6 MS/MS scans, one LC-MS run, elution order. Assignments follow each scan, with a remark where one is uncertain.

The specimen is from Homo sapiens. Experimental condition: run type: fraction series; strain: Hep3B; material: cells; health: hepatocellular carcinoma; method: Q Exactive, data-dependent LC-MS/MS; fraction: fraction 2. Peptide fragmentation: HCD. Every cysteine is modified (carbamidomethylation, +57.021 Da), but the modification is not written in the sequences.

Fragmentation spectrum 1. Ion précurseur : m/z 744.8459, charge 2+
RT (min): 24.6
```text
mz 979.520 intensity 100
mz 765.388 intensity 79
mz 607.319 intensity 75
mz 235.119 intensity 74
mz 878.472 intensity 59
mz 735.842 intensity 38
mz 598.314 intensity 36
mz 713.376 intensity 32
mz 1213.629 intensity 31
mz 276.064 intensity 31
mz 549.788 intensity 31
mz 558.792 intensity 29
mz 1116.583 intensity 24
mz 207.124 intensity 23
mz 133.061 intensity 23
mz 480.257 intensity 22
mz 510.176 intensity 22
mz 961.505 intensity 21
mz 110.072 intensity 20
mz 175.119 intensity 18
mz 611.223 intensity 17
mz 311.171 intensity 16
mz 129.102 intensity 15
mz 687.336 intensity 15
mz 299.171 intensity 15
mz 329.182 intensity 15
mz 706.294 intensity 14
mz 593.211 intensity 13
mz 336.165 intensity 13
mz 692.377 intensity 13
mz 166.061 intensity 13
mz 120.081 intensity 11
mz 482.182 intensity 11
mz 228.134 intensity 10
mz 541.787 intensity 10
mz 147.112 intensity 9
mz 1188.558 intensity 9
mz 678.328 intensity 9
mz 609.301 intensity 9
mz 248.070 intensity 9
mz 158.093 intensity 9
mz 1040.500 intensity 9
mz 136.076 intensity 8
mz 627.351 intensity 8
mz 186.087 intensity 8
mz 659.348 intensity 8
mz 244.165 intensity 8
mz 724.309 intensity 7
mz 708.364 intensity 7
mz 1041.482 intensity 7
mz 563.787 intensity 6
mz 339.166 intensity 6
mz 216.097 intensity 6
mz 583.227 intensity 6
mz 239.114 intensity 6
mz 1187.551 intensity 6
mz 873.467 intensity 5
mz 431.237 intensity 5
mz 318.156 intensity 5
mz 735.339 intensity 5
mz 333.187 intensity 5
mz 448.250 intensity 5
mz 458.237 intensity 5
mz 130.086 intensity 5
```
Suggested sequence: DCPHTIGVEFGTR
Reliability: firm, 99%
Calculated mass: 1487.6827 Da; Protein match: Ras-related protein Rab-14 (RAB14, P61106); Observed mass: 1487.677 Da; Residues the ladder does not order: G11-T12
Labelled peaks: Imm-H = 110.072, Imm-F = 120.081, y(1)-NH3+ = 158.093, y(1)+ = 175.119, int. PH-CO = 207.124, int. PH = 235.119, int. HT = 239.114, a(2)+ = 248.070, b(2)+ = 276.064, int. PHT-H2O = 318.156, y(3)+ = 333.187, int. PHT = 336.165, y(4)+ = 480.257, a(4)+ = 482.182, b(4)+ = 510.176, y(10)-H2O++ = 549.788, y(10)++ = 558.792, a(5)+ = 583.227, b(5)-H2O+ = 593.211, y(11)-H2O++ = 598.314, y(11)++ = 607.319, y(5)+ = 609.301, b(5)+ = 611.223, y(12)-H2O++ = 678.328, y(12)++ = 687.336, b(6)-H2O+ = 706.294, y(6)+ = 708.364, b(6)+ = 724.309, prec-H2O++ = 735.842, y(7)+ = 765.388, y(8)+ = 878.472, y(9)-H2O+ = 961.505, y(9)+ = 979.520, y(10)+ = 1116.583, y(11)+ = 1213.629

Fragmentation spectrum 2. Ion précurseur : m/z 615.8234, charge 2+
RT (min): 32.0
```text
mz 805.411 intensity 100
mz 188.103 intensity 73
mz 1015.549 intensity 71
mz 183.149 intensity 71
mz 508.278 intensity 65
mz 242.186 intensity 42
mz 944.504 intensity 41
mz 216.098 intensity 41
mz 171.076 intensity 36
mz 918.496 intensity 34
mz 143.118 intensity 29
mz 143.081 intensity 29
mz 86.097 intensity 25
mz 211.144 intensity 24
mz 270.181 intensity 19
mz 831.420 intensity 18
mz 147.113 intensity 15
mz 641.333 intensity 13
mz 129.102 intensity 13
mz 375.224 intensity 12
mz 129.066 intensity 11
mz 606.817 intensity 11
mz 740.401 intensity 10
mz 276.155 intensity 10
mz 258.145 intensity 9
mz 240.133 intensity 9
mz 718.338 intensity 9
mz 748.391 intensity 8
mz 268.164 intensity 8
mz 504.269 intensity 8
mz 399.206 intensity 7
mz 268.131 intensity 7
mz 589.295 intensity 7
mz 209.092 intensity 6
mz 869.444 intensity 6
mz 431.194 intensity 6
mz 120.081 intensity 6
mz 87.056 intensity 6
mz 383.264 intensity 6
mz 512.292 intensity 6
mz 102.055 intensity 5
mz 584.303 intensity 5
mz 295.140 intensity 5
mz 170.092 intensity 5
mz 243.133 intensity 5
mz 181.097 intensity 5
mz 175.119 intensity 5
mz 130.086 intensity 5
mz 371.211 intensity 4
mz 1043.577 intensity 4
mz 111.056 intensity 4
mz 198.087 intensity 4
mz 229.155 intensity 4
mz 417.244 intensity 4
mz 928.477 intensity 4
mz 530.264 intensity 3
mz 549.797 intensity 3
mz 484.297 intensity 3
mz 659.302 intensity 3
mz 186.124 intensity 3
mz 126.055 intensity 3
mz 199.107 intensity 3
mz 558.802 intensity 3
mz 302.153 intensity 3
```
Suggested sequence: NTPIGMLEVEK
Reliability: firm, 99%
Calculated mass: 1229.6326 Da; Protein match: Cordon-bleu protein-like 1 (COBLL1, Q53SF7); Observed mass: 1229.632 Da; Residues the ladder does not order: M6-L7
Labelled peaks: Imm-L/I = 86.097, a(1)+ = 87.056, Imm-E = 102.055, y(1)-H2O+ = 129.102, y(1)-NH3+ = 130.086, y(1)+ = 147.113, int. TP-H2O = 181.097, int. PI-CO = 183.149, a(2)+ = 188.103, b(2)-H2O+ = 198.087, int. TP = 199.107, int. PI = 211.144, b(2)+ = 216.098, int. LE = 243.133, y(2)-H2O+ = 258.145, int. PIG = 268.164, y(2)+ = 276.155, b(3)-H2O+ = 295.140, int. IGM = 302.153, y(3)+ = 375.224, int. PIGM = 399.206, int. GMLE = 431.194, y(4)+ = 504.269, y(9)++ = 508.278, int. PIGML = 512.292, y(10)-H2O++ = 549.797, y(10)++ = 558.802, prec-H2O++ = 606.817, int. PIGMLE = 641.333, y(6)+ = 748.391, y(7)+ = 805.411, y(8)+ = 918.496, y(9)+ = 1015.549

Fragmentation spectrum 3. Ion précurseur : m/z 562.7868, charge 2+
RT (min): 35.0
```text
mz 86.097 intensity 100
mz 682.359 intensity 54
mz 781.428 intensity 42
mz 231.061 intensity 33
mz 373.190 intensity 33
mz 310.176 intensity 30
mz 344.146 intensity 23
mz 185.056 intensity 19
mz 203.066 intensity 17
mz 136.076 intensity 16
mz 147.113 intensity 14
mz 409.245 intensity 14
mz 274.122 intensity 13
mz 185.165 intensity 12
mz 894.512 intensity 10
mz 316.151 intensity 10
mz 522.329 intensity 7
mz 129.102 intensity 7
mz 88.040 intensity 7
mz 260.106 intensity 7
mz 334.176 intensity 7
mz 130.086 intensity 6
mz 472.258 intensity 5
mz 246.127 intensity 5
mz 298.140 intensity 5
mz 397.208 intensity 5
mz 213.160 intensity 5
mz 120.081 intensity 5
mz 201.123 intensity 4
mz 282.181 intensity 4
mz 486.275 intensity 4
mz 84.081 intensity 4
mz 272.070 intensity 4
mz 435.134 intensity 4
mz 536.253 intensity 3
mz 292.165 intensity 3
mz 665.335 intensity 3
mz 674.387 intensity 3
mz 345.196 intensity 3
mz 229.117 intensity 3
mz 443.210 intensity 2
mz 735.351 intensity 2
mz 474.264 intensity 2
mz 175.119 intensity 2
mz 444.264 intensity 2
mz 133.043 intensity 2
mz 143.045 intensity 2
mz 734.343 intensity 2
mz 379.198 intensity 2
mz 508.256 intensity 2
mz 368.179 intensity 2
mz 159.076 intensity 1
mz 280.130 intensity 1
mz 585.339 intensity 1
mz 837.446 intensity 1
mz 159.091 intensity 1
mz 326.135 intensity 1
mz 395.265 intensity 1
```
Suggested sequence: DDLVCLVYK
Reliability: firm, 99%
Calculated mass: 1123.5583 Da; Protein match: Signal recognition particle 9 kDa protein (SRP9, P49458); Observed mass: 1123.559 Da; Residues the ladder does not order: none
Labelled peaks: Imm-K-NH3 = 84.081, Imm-L/I = 86.097, a(1)+ = 88.040, y(1)-H2O+ = 129.102, y(1)-NH3+ = 130.086, Imm-C(cam) = 133.043, Imm-Y = 136.076, y(1)+ = 147.113, int. LV-CO = 185.165, int. DL-CO = 201.123, a(2)+ = 203.066, int. LV = 213.160, int. DL = 229.117, b(2)+ = 231.061, int. CL-CO = 246.127, int. VC = 260.106, int. CL = 274.122, y(2)-H2O+ = 292.165, y(2)+ = 310.176, a(3)+ = 316.151, b(3)-H2O+ = 326.135, b(3)+ = 344.146, int. LVC = 373.190, y(3)+ = 409.245, b(4)+ = 443.210, int. VCLV = 472.258, int. LVCL = 486.275, y(4)+ = 522.329, int. CLVY = 536.253, y(5)-NH3+ = 665.335, y(5)+ = 682.359, y(6)+ = 781.428, y(7)+ = 894.512

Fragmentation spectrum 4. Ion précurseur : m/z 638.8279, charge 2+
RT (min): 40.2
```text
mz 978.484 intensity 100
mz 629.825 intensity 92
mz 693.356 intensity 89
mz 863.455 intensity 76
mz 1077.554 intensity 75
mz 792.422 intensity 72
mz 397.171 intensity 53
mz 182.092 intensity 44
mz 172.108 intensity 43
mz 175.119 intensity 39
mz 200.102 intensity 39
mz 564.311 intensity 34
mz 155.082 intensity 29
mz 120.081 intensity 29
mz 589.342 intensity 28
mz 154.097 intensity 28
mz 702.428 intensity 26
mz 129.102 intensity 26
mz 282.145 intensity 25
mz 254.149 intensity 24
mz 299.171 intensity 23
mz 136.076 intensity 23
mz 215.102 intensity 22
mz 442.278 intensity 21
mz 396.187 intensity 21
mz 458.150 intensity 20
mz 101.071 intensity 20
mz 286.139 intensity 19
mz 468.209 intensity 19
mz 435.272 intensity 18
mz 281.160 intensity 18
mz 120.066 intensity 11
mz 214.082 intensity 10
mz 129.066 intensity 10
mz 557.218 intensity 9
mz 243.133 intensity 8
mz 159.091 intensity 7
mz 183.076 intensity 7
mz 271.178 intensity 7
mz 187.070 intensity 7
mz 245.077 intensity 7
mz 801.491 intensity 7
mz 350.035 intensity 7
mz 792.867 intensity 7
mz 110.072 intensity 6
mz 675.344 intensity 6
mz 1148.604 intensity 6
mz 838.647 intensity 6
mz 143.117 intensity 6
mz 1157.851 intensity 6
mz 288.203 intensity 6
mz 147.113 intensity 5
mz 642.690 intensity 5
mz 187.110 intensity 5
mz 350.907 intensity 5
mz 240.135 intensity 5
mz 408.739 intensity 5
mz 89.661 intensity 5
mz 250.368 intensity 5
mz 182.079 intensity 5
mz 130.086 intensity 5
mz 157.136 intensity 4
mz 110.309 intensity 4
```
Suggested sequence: QAVDAVEEFLR
Reliability: firm, 99%
Calculated mass: 1275.6459 Da; Protein match: Cytokine-like nuclear factor N-PAC (GLYR1, Q49A26); Observed mass: 1275.641 Da; Residues the ladder does not order: none
Labelled peaks: a(1)+ = 101.071, Imm-F = 120.081, a(2)+ = 172.108, y(1)+ = 175.119, b(2)-H2O+ = 182.092, b(2)-NH3+ = 183.076, int. DA = 187.070, b(2)+ = 200.102, int. VD = 215.102, a(3)+ = 271.178, b(3)-H2O+ = 281.160, b(3)-NH3+ = 282.145, int. AVD = 286.139, y(2)+ = 288.203, b(3)+ = 299.171, b(4)-H2O+ = 396.187, b(4)-NH3+ = 397.171, y(3)+ = 435.272, b(5)-NH3+ = 468.209, y(4)+ = 564.311, prec-H2O++ = 629.825, y(5)-H2O+ = 675.344, y(5)+ = 693.356, y(6)+ = 792.422, y(7)+ = 863.455, y(8)+ = 978.484, y(9)+ = 1077.554, y(10)+ = 1148.604

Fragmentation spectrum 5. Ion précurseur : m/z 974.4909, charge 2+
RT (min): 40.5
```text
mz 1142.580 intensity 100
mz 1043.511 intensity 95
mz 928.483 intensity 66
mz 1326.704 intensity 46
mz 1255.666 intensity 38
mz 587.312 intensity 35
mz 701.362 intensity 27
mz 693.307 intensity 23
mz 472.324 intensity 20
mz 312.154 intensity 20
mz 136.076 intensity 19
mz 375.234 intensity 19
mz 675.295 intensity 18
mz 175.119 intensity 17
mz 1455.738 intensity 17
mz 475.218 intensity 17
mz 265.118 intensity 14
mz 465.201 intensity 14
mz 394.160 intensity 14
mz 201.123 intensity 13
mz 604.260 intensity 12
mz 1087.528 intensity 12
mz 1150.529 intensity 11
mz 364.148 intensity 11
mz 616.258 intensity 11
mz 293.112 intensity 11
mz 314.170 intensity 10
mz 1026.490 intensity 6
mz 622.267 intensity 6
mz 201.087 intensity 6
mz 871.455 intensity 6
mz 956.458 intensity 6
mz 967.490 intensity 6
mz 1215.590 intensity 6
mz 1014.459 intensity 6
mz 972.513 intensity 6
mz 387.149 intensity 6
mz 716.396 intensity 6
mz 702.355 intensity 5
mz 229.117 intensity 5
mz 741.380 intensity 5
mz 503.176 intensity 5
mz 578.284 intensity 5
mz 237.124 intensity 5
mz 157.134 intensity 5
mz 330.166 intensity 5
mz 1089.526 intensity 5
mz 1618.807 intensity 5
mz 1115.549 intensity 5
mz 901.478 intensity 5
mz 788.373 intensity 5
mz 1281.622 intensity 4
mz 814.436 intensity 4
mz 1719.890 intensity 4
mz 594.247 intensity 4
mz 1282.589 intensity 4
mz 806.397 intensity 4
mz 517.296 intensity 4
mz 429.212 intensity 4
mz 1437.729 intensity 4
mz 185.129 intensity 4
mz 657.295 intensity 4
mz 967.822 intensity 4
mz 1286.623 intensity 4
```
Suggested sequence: EVTYEAIVDGGINPDSLR
Reliability: firm, 99%
Calculated mass: 1946.9585 Da; Protein match: Fatty acid synthase (FASN, P49327); Observed mass: 1946.967 Da; Residues the ladder does not order: E1-V2, P14-D15, S16-L17
Labelled peaks: Imm-Y = 136.076, int. AI-CO = 157.134, y(1)+ = 175.119, int. AI = 185.129, int. EA = 201.087, a(2)+ = 201.123, b(2)+ = 229.117, int. TY-CO = 237.124, int. TY = 265.118, int. YE = 293.112, b(3)-H2O+ = 312.154, int. EAI = 314.170, b(3)+ = 330.166, int. YEA = 364.148, y(3)+ = 375.234, int. TYE = 394.160, int. TYEA = 465.201, b(4)-H2O+ = 475.218, y(5)+ = 587.312, b(5)-H2O+ = 604.260, b(5)+ = 622.267, b(6)-H2O+ = 675.295, b(6)+ = 693.307, y(6)+ = 701.362, b(7)-H2O+ = 788.373, b(7)+ = 806.397, y(7)+ = 814.436, y(8)+ = 871.455, y(9)+ = 928.483, y(10)-NH3+ = 1026.490, y(10)+ = 1043.511, y(11)+ = 1142.580, y(12)+ = 1255.666, y(13)+ = 1326.704, y(14)-H2O+ = 1437.729, y(14)+ = 1455.738, y(15)+ = 1618.807

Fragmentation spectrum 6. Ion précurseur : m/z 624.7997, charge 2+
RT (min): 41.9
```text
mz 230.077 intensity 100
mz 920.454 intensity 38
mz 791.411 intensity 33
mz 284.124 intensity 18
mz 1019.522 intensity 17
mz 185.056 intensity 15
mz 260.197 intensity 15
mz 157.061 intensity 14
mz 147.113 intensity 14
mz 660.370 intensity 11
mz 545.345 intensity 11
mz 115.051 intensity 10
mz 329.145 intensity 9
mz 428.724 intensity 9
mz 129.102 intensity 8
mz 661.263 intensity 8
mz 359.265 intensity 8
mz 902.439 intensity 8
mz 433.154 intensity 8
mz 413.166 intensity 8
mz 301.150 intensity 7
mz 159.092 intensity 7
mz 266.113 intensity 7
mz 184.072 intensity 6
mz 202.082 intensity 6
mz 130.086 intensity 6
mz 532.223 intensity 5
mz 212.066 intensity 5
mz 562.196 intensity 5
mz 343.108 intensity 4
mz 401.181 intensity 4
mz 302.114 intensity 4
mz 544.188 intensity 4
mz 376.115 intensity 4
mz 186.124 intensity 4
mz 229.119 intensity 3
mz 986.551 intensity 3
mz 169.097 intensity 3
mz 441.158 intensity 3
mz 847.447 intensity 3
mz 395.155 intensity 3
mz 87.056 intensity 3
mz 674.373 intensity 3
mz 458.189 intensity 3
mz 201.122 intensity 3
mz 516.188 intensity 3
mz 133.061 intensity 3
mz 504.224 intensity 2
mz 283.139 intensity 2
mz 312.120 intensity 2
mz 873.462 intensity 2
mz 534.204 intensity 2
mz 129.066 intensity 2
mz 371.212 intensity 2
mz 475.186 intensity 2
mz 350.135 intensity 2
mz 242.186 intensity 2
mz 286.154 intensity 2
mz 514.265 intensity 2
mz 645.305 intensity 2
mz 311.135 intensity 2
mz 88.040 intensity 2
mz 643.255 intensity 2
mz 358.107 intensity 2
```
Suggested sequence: NN[Deamidated]VEMDWVLK
Reliability: fair, 65%
Also possible: N[Deamidated]NVEMDWVLK [speculative, 35%]
Same sequence; the site is what is uncertain.
Protein match: Heterogeneous nuclear ribonucleoprotein H (HNRNPH1, P31943); Observed mass: 1247.585 Da
Labelled peaks for the leading candidate: a(1)+ = 87.056, Imm-D = 88.040, y(1)-H2O+ = 129.102, y(1)-NH3+ = 130.086, y(1)+ = 147.113, Imm-W = 159.092, int. VE-CO = 201.122, a(2)+ = 202.082, b(2)-H2O+ = 212.066, int. VE = 229.119, b(2)+ = 230.077, y(2)-H2O+ = 242.186, y(2)+ = 260.197, int. WV = 286.154, a(3)+ = 301.150, int. DW = 302.114, b(3)-H2O+ = 311.135, b(3)-NH3+ = 312.120, b(3)+ = 329.145, int. EMD-H2O = 358.107, y(3)+ = 359.265, int. EMD = 376.115, int. DWV = 401.181, int. MDW = 433.154, b(4)-NH3+ = 441.158, b(4)+ = 458.189, int. N[Deamidated]VEM = 475.186, int. DWVL = 514.265, int. MDWV = 532.223, y(4)+ = 545.345, int. EMDW = 562.196, y(5)+ = 660.370, y(6)+ = 791.411, y(7)-H2O+ = 902.439, y(7)+ = 920.454, y(8)+ = 1019.522